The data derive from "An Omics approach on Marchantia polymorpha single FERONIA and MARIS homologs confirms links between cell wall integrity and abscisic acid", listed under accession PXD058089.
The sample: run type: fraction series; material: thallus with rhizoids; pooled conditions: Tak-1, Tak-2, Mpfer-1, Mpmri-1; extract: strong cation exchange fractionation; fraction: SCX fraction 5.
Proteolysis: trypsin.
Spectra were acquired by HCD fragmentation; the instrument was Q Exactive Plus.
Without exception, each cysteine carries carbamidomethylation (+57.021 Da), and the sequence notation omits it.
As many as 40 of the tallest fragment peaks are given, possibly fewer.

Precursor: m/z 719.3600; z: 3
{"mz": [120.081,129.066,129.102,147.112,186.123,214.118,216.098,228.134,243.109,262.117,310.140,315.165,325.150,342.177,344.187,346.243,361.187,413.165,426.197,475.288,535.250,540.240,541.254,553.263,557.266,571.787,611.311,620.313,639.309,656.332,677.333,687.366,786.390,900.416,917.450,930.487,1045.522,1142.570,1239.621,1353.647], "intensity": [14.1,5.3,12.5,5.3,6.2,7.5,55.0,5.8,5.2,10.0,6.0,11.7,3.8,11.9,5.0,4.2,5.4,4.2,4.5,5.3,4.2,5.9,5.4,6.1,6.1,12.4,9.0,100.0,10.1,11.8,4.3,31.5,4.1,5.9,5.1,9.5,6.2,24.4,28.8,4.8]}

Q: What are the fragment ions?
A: 147.11 (y1 +K), 346.24 (y3 +AK), 475.29 (y4 +E), 687.37 (y6 +PD), 344.19 (y6²⁺), 930.49 (y9 +GSV), 1045.52 (y10 +D), 1142.57 (y11 +P), 571.79 (y11²⁺), 1239.62 (y12 +P), 620.31 (y12²⁺), 1353.65 (y13 +N), 677.33 (y13²⁺), 216.10 (b2 +TN), 315.17 (b3 +V), 557.27 (b5 +QN), 656.33 (b6 +V), 917.45 (b8 +FN), 129.10 (y1-H2O), 611.31 (y12-H2O²⁺), 426.20 (b4-NH3), 540.24 (b5-NH3), 639.31 (b6-NH3), 900.42 (b8-NH3), 186.12 (int. NV-CO), 214.12 (int. NV), 228.13 (int. VQ), 243.11 (int. QN), 262.12 (int. FN), 310.14 (int. PPD), 342.18 (int. NVQ), 361.19 (int. NVF), 413.17 (int. PDEA), 553.26 (int. PPDGSV), 120.08 (imm F)

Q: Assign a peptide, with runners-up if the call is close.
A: TNVQNVFNPPDGSVPDEAKK (near certain)

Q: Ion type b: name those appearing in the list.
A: b2, b3, b5, b6 and b8.

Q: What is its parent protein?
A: GDSL esterase/lipase (AXG93_3891s1080, A0A176WNF7), residues 136 to 155 (shared; other genes: 1).